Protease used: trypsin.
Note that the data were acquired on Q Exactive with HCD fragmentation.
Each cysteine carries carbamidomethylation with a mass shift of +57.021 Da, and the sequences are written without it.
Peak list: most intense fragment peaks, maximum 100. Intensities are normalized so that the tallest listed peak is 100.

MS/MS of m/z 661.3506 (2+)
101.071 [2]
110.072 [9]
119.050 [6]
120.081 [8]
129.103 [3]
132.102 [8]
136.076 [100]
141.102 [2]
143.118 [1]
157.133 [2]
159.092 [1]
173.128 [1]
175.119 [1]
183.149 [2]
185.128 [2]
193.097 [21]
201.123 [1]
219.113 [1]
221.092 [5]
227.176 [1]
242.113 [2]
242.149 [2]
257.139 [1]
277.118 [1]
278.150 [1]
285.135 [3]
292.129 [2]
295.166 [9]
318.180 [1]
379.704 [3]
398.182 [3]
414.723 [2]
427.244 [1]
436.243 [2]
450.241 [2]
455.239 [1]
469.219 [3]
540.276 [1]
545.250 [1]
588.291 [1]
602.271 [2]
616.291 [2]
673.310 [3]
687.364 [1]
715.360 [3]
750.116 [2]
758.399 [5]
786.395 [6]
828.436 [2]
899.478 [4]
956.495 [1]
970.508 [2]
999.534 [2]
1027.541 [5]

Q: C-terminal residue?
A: L/I, leucine or isoleucine.

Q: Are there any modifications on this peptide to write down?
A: None to report.

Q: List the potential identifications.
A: APYHFGILAGYL
Confidence: very high

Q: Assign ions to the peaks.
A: 110.072 = imm H | 120.081 = imm F | 132.102 = y1 | 136.076 = imm Y | 141.102 = a2 | 157.133 = int(LA-28) | 185.128 = int(LA) | 193.097 = int(GY-28) | 221.092 = int(GY) | 227.176 = int(IL) | 242.149 = int(LAG) | 257.139 = int(HF-28) | 285.135 = int(HF) | 292.129 = int(AGY) | 295.166 = y2 | 318.180 = int(FGI) | 398.182 = int(PYH) | 450.241 = b8(2+) | 455.239 = int(HFGI) | 469.219 = b4 | 545.250 = int(PYHF) | 588.291 = a5 | 602.271 = int(PYHFG) | 616.291 = b5 | 673.310 = b6 | 715.360 = int(PYHFGI) | 758.399 = a7 | 786.395 = b7 | 899.478 = b8 | 970.508 = b9 | 1027.541 = b10

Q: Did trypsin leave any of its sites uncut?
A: Count: 0.

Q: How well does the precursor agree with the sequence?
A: m/z calculated: 661.3506. Resulting error: 0.0 ppm.

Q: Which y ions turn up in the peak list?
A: y1 and y2.